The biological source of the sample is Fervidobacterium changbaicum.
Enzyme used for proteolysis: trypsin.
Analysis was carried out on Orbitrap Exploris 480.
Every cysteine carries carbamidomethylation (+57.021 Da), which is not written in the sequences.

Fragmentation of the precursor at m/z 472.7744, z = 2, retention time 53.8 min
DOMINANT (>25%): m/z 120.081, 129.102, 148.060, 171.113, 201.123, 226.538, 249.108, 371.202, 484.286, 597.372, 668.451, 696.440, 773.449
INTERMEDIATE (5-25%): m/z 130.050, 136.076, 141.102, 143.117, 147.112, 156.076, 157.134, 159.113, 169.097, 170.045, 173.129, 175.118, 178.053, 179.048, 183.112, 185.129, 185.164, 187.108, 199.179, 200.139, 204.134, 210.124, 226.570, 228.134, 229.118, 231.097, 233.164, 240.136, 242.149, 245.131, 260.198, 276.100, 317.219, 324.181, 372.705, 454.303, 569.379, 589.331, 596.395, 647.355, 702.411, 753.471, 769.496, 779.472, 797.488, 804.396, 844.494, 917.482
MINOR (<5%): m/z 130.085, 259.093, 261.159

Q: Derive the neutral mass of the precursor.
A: From (m/z − 1.00728) × 2 we get 943.534 Da.

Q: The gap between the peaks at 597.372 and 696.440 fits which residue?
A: A difference of 99.068 is observed; it matches valine (V), residue mass 99.068.

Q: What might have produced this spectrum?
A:
1. RVDLIVTE (98%)

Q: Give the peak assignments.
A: 148.060 y1+, 249.108 y2+, 371.202 b3+, 484.286 b4+, 597.372 b5+, 696.440 b6+, 797.488 b7+, 130.050 y1-H2O+, 231.097 y2-H2O+, 779.472 b7-H2O+, 569.379 a5+, 769.496 a7+

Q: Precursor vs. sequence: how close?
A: The calculated value is m/z 472.7742, and the resulting error is +0.4 ppm.